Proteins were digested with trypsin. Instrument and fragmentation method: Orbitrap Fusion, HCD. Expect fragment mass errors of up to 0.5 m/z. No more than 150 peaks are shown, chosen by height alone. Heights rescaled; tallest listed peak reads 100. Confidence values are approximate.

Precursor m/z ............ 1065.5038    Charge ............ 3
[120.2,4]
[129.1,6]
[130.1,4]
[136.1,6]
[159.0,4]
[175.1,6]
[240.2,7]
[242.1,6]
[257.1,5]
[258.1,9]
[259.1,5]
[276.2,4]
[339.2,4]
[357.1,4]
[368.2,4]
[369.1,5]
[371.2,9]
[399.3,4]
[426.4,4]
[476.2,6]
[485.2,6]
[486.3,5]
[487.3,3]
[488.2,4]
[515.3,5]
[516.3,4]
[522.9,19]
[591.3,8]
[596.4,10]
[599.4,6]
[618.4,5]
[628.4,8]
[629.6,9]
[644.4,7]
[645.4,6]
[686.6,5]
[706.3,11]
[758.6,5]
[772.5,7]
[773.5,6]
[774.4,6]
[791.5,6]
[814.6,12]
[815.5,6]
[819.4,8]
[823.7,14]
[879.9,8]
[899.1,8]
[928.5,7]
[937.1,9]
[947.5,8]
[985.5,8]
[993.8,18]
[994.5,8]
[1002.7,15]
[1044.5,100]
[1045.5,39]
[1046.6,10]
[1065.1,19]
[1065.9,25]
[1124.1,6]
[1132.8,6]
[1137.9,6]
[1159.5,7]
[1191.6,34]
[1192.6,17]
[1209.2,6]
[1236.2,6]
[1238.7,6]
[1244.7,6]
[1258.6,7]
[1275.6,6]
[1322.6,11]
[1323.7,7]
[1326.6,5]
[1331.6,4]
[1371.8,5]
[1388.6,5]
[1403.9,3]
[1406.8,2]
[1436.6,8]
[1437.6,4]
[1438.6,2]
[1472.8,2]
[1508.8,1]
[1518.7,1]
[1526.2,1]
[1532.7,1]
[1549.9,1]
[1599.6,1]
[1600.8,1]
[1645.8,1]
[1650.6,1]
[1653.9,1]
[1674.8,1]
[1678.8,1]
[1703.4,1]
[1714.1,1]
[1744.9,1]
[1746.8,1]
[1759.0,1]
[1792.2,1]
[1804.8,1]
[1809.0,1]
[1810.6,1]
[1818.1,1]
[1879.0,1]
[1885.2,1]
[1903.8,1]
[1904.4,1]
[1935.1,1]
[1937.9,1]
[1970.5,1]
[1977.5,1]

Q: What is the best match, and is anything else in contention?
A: {"QQEFEQKEEVLQELNMFPQLDDEATR": "almost certain, 99%"}

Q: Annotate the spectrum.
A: 175.1 y1, 276.2 y2, 476.2 y4, 591.3 y5, 706.3 y6, 819.4 y7, 947.5 y8, 1044.5 y9, 522.9 y9++, 1191.6 y10, 596.4 y10++, 1322.6 y11, 1436.6 y12, 1678.8 y14, 1331.6 y22++, 257.1 b2, 1275.6 b10, 1388.6 b11, 1645.8 b13, 823.7 b13++, 879.9 b14++, 937.1 b15++, 1002.7 b16++, 258.1 y2-H2O, 240.2 b2-NH3, 368.2 b3-H2O, 369.1 b3-NH3, 515.3 b4-H2O, 1159.5 b9-NH3, 814.6 b13-H2O++, 993.8 b16-H2O++, 1236.2 b20-H2O++, 120.2 imm F, 1045.5 y9 M+1, 1192.6 y10 M+1, 1323.7 y11 M+1, 1437.6 y12 M+1

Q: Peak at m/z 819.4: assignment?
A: That's y7 at m/z 819.4, in other words the last 7 residues (LDDEATR), charge 1+.